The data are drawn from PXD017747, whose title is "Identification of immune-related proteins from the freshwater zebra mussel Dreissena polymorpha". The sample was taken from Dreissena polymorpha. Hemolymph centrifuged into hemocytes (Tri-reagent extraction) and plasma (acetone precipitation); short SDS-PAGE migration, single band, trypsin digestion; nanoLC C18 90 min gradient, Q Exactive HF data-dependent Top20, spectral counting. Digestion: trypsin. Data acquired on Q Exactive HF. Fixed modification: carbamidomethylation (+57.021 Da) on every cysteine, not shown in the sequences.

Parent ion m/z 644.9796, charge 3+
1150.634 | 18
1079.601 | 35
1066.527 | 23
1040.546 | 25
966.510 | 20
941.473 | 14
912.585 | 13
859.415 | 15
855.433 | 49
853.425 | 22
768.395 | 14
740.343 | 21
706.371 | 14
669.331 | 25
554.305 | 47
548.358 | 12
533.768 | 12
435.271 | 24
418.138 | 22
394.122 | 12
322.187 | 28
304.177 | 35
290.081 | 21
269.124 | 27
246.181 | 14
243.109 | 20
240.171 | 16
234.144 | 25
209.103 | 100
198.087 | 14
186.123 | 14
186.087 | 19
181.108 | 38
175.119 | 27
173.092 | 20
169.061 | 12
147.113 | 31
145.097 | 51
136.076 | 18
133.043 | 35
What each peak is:
- 175.119: y1
- 554.305: y4
- 669.331: y5
- 768.395: y6
- 855.433: y7
- 1040.546: y9
- 859.415: y14²⁺
- 966.510: y8-NH3
- 706.371: y12-NH3²⁺
- 198.087: b2-H2O
- 418.138: internal CEQ
- 133.043: imm. C(cam)
Call: [Carbamyl]-TACEQFLGKSVDHIER
Certainty: less likely
Observed mass: 1931.917 Da